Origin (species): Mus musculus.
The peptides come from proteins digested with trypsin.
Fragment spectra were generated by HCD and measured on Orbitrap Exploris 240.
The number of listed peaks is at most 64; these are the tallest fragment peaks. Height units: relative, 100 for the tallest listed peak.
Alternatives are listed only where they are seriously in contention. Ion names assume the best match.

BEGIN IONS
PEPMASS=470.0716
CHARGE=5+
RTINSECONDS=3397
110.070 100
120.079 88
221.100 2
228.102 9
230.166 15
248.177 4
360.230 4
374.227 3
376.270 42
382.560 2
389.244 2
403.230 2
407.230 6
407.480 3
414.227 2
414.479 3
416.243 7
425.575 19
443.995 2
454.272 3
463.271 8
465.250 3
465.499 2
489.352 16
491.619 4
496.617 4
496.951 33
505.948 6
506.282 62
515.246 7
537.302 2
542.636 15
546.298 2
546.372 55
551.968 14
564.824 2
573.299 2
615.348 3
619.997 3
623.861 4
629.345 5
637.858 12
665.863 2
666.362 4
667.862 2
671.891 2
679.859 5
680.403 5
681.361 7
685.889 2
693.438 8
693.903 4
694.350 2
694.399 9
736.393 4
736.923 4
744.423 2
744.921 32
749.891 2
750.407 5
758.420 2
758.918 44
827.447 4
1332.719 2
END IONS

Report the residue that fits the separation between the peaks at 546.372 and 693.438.
That is a gap of 147.066, so it matches phenylalanine (F) (residue mass 147.068).

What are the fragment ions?
y(1)+ = 376.270; y(2)+ = 489.352; y(3)+ = 546.372; y(4)+ = 693.438; b(2)++ = 374.227; b(5)+++ = 382.560; b(6)++ = 637.858; b(6)+++ = 425.575; b(7)++ = 694.399; b(7)+++ = 463.271; b(8)++ = 758.918; b(8)+++ = 506.282; b(9)++ = 827.447; b(9)+++ = 551.968; b(11)+++ = 619.997; b(5)-NH3++ = 564.824; b(6)-NH3++ = 629.345; b(7)-NH3++ = 685.889; b(8)-NH3++ = 750.407; immonium H = 110.070; immonium F = 120.079; tag ion = 230.166

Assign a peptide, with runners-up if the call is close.
1. (tmt)-C(cam)K(tmt)IREEIEHFGIK(tmt) (confidence 99%)

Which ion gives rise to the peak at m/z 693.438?
That's y(4)+ at m/z 693.438, in other words the last 4 residues (FGIK), charge 1+.

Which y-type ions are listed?
y1, y2, y3 and y4.